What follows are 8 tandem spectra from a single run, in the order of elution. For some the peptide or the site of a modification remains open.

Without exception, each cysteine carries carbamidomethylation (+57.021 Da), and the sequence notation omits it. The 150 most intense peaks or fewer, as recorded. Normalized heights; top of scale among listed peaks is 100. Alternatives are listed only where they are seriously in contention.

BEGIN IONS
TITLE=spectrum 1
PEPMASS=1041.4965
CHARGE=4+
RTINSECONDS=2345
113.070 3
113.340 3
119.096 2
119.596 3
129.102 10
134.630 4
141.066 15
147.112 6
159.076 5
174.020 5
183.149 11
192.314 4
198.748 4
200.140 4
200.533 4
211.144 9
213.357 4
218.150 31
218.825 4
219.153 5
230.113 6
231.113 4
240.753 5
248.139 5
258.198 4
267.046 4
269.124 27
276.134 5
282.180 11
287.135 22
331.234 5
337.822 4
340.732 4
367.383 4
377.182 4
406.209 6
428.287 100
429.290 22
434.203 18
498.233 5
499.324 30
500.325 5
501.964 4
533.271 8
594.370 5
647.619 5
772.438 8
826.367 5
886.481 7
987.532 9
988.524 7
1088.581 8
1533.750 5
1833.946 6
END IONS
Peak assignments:
- y1-H2O, 129.102
- internal GT-H2O, 141.066
- y1, 147.112
- internal GT, 159.076
- internal PI-CO, 183.149
- y2-H2O, 200.140
- internal PI, 211.144
- y2, 218.150
- y2 iso1, 219.153
- internal TQ, 230.113
- internal QF-CO, 248.139
- internal GTQ-H2O, 269.124
- internal QF, 276.134
- internal LAP, 282.180
- internal GTQ, 287.135
- y3, 331.234
- internal TQF, 377.182
- y4, 428.287
- y4 iso1, 429.290
- internal GTQF, 434.203
- y5, 499.324
- y5 iso1, 500.325
- y7, 772.438
- y8, 886.481
- y9, 987.532
- y10, 1088.581
Proposed peptide: DDTPMFVCGVNHEKYVKGTQFVSNASCTTNCLAPIAK via the M+3 peak
Assignment confidence: 0.80

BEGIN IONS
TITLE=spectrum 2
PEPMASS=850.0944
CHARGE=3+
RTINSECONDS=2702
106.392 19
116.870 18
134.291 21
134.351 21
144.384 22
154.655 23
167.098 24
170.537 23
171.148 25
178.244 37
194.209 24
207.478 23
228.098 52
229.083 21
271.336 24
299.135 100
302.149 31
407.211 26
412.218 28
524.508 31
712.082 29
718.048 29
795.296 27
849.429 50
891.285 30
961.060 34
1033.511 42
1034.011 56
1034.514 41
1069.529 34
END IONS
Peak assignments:
- b2, 228.098
- b3, 299.135
- internal PGF, 302.149
- b4, 412.218
- y18(2+), 1033.511
- y18(2+) iso1, 1034.011
- y18(2+) iso2, 1034.514
Proposed peptide: (+42.01)-ANAIAPGFIETAM(+15.99)TQQLSDDIRK
Assignment confidence: 0.25
Runners-up: (+42.01)-ANAIAP(+15.99)GFIETAMTQQLSDDIRK, 0.10

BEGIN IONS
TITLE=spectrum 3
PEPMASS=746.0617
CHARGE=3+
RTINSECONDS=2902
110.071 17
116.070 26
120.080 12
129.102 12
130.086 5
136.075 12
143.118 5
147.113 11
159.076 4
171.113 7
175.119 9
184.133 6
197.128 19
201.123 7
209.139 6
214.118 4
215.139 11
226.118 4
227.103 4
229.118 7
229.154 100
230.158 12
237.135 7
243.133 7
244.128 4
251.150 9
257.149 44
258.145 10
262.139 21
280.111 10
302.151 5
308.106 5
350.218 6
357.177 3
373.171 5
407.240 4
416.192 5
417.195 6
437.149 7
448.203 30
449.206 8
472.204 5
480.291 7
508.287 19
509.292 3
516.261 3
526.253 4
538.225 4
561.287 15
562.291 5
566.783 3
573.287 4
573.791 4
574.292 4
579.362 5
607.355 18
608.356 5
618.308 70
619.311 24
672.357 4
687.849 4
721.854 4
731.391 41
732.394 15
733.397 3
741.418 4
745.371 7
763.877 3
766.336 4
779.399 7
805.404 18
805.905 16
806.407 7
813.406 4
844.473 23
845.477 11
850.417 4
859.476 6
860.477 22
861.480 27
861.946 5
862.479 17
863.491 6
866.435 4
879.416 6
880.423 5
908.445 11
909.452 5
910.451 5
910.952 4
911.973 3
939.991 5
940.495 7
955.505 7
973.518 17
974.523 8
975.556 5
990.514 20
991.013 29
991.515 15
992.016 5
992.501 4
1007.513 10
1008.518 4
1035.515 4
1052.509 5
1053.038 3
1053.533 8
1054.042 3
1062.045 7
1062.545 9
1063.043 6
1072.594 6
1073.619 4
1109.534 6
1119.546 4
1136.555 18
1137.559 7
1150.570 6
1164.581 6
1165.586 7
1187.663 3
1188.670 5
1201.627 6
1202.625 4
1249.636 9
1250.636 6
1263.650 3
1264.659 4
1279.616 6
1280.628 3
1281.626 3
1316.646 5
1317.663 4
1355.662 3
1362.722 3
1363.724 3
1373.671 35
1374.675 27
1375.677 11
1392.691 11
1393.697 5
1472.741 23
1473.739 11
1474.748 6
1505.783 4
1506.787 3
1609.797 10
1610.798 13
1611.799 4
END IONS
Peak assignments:
- imm(H), 110.071
- y1-H2O, 129.102
- y1-NH3, 130.086
- internal LG-CO, 143.118
- y1, 147.113
- internal TG, 159.076
- internal LG, 171.113
- internal EV-CO, 201.123
- internal HV-CO, 209.139
- internal EL-CO, 215.139
- internal EV, 229.118
- a2, 229.154
- a2 iso1, 230.158
- internal HV, 237.135
- internal EL, 243.133
- y2-H2O, 244.128
- internal IH, 251.150
- b2, 257.149
- internal TGV, 258.145
- y2, 262.139
- internal VIH, 350.218
- internal GLGE, 357.177
- y3-H2O, 373.171
- internal GVIH, 407.240
- y4, 448.203
- y4 iso1, 449.206
- y5, 561.287
- y5 iso1, 562.291
- y6, 618.308
- y6 iso1, 619.311
- b13-H2O(2+), 687.849
- y7, 731.391
- y7 iso1, 732.394
- y7 iso2, 733.397
- y15(2+), 805.404
- y15(2+) iso1, 805.905
- y15(2+) iso2, 806.407
- y8, 844.473
- y8 iso1, 845.477
- y16(2+), 861.946
- y18(2+), 939.991
- y18(2+) iso1, 940.495
- y9-H2O, 955.505
- y9, 973.518
- y9 iso1, 974.523
- y19(2+), 990.514
- y19(2+) iso1, 991.013
- y19(2+) iso2, 991.515
- y19(2+) iso3, 992.016
- y20-H2O(2+), 1053.038
- y20-NH3(2+), 1053.533
- y20-NH3(2+) iso1, 1054.042
- y20(2+), 1062.045
- y20(2+) iso1, 1062.545
- y20(2+) iso2, 1063.043
- y10, 1072.594
- b11, 1164.581
- b11 iso1, 1165.586
- y11, 1201.627
- y11 iso1, 1202.625
- b12, 1263.650
- b12 iso1, 1264.659
- y12, 1316.646
- y13-H2O, 1355.662
- y13, 1373.671
- y13 iso1, 1374.675
- y13 iso2, 1375.677
- b13, 1392.691
- b13 iso1, 1393.697
- y14, 1472.741
- y14 iso1, 1473.739
- y14 iso2, 1474.748
- b14, 1505.783
- b14 iso1, 1506.787
- y15, 1609.797
- y15 iso1, 1610.798
- y15 iso2, 1611.799
Proposed peptide: IE(+14.02)TGVIHVGDEVELLGLGEDK
Assignment confidence: 0.90

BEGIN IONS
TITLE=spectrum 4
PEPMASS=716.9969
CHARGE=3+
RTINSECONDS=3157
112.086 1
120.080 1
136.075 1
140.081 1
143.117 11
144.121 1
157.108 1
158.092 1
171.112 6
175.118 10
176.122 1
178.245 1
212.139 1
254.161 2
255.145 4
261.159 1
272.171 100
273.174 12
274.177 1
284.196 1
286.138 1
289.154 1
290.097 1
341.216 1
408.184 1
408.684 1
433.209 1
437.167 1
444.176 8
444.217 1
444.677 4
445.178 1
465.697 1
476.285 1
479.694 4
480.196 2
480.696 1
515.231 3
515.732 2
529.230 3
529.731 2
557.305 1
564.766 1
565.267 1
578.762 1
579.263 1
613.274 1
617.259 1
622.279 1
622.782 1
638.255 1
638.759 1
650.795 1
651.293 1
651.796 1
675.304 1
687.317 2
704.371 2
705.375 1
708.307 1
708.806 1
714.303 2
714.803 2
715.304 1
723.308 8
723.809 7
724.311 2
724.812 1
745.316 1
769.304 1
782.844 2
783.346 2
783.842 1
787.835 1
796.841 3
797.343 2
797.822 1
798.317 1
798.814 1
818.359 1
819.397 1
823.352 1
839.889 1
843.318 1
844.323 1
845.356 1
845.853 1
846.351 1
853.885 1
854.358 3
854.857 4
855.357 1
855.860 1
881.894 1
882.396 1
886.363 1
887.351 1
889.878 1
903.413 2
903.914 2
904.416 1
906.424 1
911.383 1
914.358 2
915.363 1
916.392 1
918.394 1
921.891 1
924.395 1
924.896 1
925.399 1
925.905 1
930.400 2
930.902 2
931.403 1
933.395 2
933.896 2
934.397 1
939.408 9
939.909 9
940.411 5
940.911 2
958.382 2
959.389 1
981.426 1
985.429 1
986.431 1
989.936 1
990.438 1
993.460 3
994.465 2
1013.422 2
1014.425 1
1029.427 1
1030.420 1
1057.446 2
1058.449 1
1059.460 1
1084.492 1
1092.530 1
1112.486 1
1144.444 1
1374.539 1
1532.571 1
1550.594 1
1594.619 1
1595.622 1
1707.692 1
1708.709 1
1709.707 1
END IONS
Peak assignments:
- imm(R-NH3), 112.086
- imm(F), 120.080
- imm(Y), 136.075
- a2, 143.117
- a2 iso1, 144.121
- y1-H2O, 157.108
- y1-NH3, 158.092
- b2, 171.112
- y1, 175.118
- y1 iso1, 176.122
- y2-H2O, 254.161
- y2-NH3, 255.145
- internal FL, 261.159
- y2, 272.171
- y2 iso1, 273.174
- y2 iso2, 274.177
- b3, 284.196
- internal DAV, 286.138
- internal SSD, 290.097
- b4, 341.216
- internal DFLG, 433.209
- internal SSDF, 437.167
- y4, 444.217
- y5, 557.305
- y6, 704.371
- y6 iso1, 705.375
- y7, 819.397
- y15(2+), 823.352
- b8, 887.351
- y8, 906.424
- y17-H2O(2+), 924.395
- y17-H2O(2+) iso1, 924.896
- y17-H2O(2+) iso2, 925.399
- y17-H2O(2+) iso3, 925.905
- y17(2+), 933.395
- y17(2+) iso1, 933.896
- y17(2+) iso2, 934.397
- b9, 958.382
- b9 iso1, 959.389
- y18-NH3(2+), 981.426
- y18(2+), 989.936
- y18(2+) iso1, 990.438
- y9, 993.460
- y9 iso1, 994.465
- b10, 1057.446
- b10 iso1, 1058.449
- b10 iso2, 1059.460
- y10, 1092.530
Proposed peptide: GILGYTEDAVVSSDFLGDPR, carrying a calcium ion in place of two protons (+37.947 Da) at an undetermined site
Assignment confidence: 0.90

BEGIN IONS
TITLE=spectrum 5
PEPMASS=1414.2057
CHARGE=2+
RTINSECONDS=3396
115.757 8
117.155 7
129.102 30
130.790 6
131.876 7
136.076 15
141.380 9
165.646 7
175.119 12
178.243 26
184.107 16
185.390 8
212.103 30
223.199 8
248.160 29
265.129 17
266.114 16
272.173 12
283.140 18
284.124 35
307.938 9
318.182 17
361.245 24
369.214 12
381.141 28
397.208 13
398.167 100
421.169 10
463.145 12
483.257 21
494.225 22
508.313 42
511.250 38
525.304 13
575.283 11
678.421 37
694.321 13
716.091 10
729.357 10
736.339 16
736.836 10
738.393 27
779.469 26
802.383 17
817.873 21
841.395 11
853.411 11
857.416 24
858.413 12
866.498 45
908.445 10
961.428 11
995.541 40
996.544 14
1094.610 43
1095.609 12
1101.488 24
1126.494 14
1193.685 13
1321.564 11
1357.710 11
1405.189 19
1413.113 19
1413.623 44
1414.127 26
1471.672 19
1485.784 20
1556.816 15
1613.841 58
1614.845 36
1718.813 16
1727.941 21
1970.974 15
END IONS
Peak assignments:
- y1-H2O, 129.102
- imm(Y), 136.076
- a2, 184.107
- b2, 212.103
- y2, 248.160
- b3-H2O, 265.129
- b3-NH3, 266.114
- b3, 283.140
- internal PAD, 284.124
- internal GLF, 318.182
- y3, 361.245
- b4-NH3, 381.141
- internal PADL, 397.208
- b4, 398.167
- internal GAEY, 421.169
- internal W(+31.99)DE, 463.145
- a5, 483.257
- b5-NH3, 494.225
- y4, 508.313
- b5, 511.250
- internal PADLK, 525.304
- internal DLKW(+31.99), 575.283
- y6, 678.421
- b13(2+), 736.339
- b13(2+) iso1, 736.836
- y7, 779.469
- b14(2+), 817.873
- b7, 857.416
- b7 iso1, 858.413
- y8, 866.498
- y9, 995.541
- y9 iso1, 996.544
- y10, 1094.610
- y10 iso1, 1095.609
- b9, 1101.488
- y11, 1193.685
- precursor-H2O(2+), 1405.189
- b13, 1471.672
- y13, 1485.784
- y14, 1556.816
- y15, 1613.841
- y15 iso1, 1614.845
Proposed peptide: NPADLKW(+31.99)DEIGAEYVVESTGLFLTK
Assignment confidence: 0.80

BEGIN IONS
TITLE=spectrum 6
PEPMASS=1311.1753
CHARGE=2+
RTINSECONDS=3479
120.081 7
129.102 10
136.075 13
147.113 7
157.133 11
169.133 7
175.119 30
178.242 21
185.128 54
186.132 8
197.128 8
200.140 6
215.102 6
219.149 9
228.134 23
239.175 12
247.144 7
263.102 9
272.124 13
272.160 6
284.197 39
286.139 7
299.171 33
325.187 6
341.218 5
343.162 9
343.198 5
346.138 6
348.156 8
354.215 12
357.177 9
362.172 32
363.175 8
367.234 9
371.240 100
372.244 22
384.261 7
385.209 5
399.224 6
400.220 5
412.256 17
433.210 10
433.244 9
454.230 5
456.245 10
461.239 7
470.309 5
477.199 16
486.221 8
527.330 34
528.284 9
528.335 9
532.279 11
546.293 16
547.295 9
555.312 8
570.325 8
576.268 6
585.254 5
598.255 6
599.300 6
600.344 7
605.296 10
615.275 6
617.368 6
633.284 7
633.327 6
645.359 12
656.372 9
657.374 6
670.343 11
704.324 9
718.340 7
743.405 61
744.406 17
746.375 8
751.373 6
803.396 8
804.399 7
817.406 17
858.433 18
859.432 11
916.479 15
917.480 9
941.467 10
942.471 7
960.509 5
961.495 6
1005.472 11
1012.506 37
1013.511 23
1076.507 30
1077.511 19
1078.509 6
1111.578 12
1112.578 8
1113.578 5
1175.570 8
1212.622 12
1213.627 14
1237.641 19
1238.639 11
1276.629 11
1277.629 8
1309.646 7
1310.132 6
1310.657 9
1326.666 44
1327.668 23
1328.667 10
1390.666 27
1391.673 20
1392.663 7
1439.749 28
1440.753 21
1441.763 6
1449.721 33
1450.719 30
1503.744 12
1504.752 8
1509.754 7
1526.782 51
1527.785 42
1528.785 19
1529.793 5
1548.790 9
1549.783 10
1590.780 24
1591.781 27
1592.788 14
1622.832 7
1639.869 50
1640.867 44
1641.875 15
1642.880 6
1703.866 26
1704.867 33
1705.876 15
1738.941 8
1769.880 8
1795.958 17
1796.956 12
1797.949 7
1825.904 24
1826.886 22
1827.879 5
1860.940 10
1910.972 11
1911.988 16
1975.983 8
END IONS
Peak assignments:
- imm(F), 120.081
- a2, 157.133
- internal VP-CO, 169.133
- y1, 175.119
- b2, 185.128
- b2 iso1, 186.132
- internal VP, 197.128
- internal LN-CO, 200.140
- internal DV, 215.102
- internal VF-CO, 219.149
- internal LN, 228.134
- internal VF, 247.144
- internal FD, 263.102
- internal VDG, 272.124
- internal TVA, 272.160
- b3, 284.197
- internal EGV, 286.139
- y3-NH3, 354.215
- internal VFD, 362.172
- internal VFD iso1, 363.175
- y3, 371.240
- y3 iso1, 372.244
- internal DGVL, 385.209
- internal VFDV, 461.239
- y4, 470.309
- internal FDVD, 477.199
- y5, 527.330
- b5-H2O, 528.284
- y5 iso1, 528.335
- b5, 546.293
- b5 iso1, 547.295
- a6, 617.368
- b6, 645.359
- y6, 656.372
- y6 iso1, 657.374
- y7, 743.405
- y7 iso1, 744.406
- b8, 817.406
- y8, 858.433
- y8 iso1, 859.432
- b9, 916.479
- b9 iso1, 917.480
- y9-CH4SO, 941.467
- y9-CH4SO iso1, 942.471
- y9, 1005.472
- y10-CH4SO, 1012.506
- y10-CH4SO iso1, 1013.511
- y10, 1076.507
- y10 iso1, 1077.511
- y10 iso2, 1078.509
- y11-CH4SO, 1111.578
- y11-CH4SO iso1, 1112.578
- y11-CH4SO iso2, 1113.578
- y11, 1175.570
- y12-CH4SO, 1212.622
- y12-CH4SO iso1, 1213.627
- y12, 1276.629
- y12 iso1, 1277.629
- y13-CH4SO, 1326.666
- y13-CH4SO iso1, 1327.668
- y13-CH4SO iso2, 1328.667
- y13, 1390.666
- y13 iso1, 1391.673
- y14-CH4SO, 1439.749
- y14-CH4SO iso1, 1440.753
- y14-CH4SO iso2, 1441.763
- y14, 1503.744
- y14 iso1, 1504.752
- y15-CH4SO, 1526.782
- y15-CH4SO iso1, 1527.785
- y15-CH4SO iso2, 1528.785
- y15-CH4SO iso3, 1529.793
- y15, 1590.780
- y15 iso1, 1591.781
- y15 iso2, 1592.788
- y16-CH4SO, 1639.869
- y16-CH4SO iso1, 1640.867
- y16-CH4SO iso2, 1641.875
- y16-CH4SO iso3, 1642.880
- y16, 1703.866
- y16 iso1, 1704.867
- y16 iso2, 1705.876
- y17-CH4SO, 1738.941
- y18-CH4SO, 1795.958
- y18-CH4SO iso1, 1796.956
- y18-CH4SO iso2, 1797.949
- y19-CH4SO, 1910.972
- y19-CH4SO iso1, 1911.988
Proposed peptide: AIVFDVDGVLSLNTVAM(+15.99)DSEGVPVR via the M+2 peak
Assignment confidence: 0.99

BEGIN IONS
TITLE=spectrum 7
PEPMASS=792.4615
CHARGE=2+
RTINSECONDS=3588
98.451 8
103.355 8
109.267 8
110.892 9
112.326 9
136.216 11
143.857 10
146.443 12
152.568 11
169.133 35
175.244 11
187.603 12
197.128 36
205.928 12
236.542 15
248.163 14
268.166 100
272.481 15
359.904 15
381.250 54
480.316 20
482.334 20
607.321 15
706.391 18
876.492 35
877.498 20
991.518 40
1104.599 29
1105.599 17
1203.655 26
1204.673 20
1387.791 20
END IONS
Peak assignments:
- a2, 169.133
- b2, 197.128
- b3, 268.166
- b4, 381.250
- b5, 480.316
- y5, 607.321
- y6, 706.391
- y8, 876.492
- y8 iso1, 877.498
- y9, 991.518
- y10, 1104.599
- y10 iso1, 1105.599
- y11, 1203.655
- y13, 1387.791
Proposed peptide: (+26.02)-AVAIVLDGLVYTAPR
Assignment confidence: 0.85

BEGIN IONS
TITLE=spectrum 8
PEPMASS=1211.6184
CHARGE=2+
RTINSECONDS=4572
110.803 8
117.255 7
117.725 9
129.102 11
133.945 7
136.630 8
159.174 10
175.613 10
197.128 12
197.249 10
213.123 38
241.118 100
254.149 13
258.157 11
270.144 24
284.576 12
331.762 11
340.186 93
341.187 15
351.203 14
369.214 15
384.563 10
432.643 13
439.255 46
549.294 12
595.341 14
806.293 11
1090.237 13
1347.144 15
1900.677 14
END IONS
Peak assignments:
- y1-H2O, 129.102
- internal PV, 197.128
- a2, 213.123
- b2, 241.118
- b3, 340.186
- b3 iso1, 341.187
- b4, 439.255
- b6, 595.341
Proposed peptide: (+26.02)-DVVVVGINDLCPVDYLAYMLK
Assignment confidence: 0.40

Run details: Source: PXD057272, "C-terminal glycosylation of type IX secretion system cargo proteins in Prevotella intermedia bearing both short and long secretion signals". Source organism: Prevotella intermedia ATCC 25611 = DSM 20706. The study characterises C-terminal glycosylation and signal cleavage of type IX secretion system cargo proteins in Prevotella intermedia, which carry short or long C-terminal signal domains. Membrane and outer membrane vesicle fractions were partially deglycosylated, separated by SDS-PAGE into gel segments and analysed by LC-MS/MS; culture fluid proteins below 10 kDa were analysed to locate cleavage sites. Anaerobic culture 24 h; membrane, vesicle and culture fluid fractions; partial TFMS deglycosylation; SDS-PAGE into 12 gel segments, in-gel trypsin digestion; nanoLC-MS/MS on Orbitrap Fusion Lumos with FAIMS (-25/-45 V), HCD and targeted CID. Sample conditions: strain: ATCC 25611; medium: brain-heart infusion and tryptic soy broth with hemin, vitamin K and cysteine; time: 24 h growth. Protease for the digest: trypsin. MS used: Orbitrap Fusion Lumos.